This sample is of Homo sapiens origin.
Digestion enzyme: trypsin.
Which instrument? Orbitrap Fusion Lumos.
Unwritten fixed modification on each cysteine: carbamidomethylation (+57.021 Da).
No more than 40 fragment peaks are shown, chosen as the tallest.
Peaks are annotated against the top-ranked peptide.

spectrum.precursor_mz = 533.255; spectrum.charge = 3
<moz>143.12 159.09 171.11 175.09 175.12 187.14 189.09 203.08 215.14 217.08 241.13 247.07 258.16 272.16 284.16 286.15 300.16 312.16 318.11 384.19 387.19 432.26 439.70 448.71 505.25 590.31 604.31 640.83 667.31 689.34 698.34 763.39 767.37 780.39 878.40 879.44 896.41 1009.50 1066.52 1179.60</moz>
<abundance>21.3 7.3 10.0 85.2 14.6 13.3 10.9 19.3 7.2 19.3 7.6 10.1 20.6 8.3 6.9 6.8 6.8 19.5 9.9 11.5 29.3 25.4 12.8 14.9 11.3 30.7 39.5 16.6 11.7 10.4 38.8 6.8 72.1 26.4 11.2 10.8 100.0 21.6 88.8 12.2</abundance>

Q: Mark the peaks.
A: y1 +R (175.12), y3 +KE (432.26), y5 +GD (604.31), y6 +Y (767.37), y6++ (384.19), y7 +E (896.41), y7++ (448.71), y8 +I (1009.50), y8++ (505.25), y9 +G (1066.52), y10 +L (1179.60), y10++ (590.31), y11++ +T (640.83), y12++ +D (698.34), b2 +AM (203.08), b3 +D (318.11), y2-H2O (286.15), y7-H2O (878.40), y7-H2O++ (439.70), y12-H2O++ (689.34), a2 (175.09), internal LG-CO (143.12), internal LG (171.11), internal TL-CO (187.14), internal DT-CO (189.09), internal TL (215.14), internal DT (217.08), internal MD (247.07), internal TLG (272.16), internal GIE (300.16), internal DTLG (387.19)

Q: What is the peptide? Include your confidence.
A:
1. AMDTLGIEYGDKER: 99%

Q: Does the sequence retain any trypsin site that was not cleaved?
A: 1 found, after K12.

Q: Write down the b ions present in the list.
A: b2 and b3.